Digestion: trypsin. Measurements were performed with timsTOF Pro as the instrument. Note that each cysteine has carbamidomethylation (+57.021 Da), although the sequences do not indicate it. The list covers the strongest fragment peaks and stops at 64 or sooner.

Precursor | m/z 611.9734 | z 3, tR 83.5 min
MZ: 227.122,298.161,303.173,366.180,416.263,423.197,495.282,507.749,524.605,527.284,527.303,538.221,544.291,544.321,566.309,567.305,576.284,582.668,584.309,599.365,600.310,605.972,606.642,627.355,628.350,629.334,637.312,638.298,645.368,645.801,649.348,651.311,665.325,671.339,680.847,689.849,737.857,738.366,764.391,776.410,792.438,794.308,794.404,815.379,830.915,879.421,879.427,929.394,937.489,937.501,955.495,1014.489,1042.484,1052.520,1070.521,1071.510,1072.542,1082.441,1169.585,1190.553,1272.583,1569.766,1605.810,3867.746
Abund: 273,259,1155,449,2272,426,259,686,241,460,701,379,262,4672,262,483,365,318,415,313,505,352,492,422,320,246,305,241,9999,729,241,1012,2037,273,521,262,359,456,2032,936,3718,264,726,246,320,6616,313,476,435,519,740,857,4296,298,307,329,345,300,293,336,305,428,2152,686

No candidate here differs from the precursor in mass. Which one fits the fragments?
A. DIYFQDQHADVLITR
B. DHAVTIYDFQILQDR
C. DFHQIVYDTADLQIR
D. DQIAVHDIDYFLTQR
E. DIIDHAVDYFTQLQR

E fits best.

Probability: 0.99
Marked peaks: y5 = 645.368 | b8 = 879.421 | y4 = 544.321 | b9 = 1042.484 | y6 = 792.438 | y3 = 416.263 | y13 = 1605.810 | b6 = 665.325 | b7 = 764.391 | y2 = 303.173 | a9 = 1014.489 | y7 = 955.495 | b11^2+ = 645.801 | y13-H2O^2+ = 794.404 | y4-NH3 = 527.303 | y11-NH3^2+ = 680.847 | internal IDH = 366.180 | y7-H2O = 937.489 | internal DHAV = 423.197 | y5-H2O = 627.355 | b5-H2O = 576.284 | y12-H2O^2+ = 737.857 | prec-H2O^3+ = 605.972 | y5-NH3 = 628.350 | y8 = 1070.521 | b11-H2O = 1272.583 | y8-H2O = 1052.520 | y9 = 1169.585